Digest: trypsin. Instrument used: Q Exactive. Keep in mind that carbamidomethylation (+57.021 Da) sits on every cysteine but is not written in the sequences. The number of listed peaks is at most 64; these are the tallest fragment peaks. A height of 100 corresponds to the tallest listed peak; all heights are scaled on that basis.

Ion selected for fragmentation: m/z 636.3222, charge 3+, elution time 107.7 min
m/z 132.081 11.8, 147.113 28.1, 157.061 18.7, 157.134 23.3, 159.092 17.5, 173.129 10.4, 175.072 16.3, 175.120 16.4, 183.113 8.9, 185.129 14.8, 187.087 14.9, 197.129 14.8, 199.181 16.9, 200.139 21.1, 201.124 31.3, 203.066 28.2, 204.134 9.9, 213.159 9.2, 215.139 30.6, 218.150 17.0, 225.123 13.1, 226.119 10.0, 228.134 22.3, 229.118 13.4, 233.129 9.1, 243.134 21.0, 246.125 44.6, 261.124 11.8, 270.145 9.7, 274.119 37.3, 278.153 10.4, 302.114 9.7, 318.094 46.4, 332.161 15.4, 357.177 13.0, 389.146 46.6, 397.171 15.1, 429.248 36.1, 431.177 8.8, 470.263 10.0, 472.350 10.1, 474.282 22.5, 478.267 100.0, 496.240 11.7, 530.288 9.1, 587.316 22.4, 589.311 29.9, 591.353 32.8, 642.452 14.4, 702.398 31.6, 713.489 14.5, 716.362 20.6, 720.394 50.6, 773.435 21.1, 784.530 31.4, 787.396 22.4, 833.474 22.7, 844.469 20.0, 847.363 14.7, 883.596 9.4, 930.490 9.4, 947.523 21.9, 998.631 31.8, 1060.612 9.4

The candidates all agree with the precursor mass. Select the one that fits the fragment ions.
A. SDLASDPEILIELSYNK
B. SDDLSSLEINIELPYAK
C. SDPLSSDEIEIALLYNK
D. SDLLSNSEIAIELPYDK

Answer: B

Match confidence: 90%
Labelled peaks:
147.113	y1
218.150	y2
478.267	y4
591.353	y5
720.394	y6
833.474	y7
947.523	y8
1060.612	y9
203.066	b2
318.094	b3
431.177	b4
847.363	b8
200.139	y2-H2O
201.124	y2-NH3
930.490	y8-NH3
175.072	a2
332.161	int PYA
357.177	int EIN
470.263	int LEIN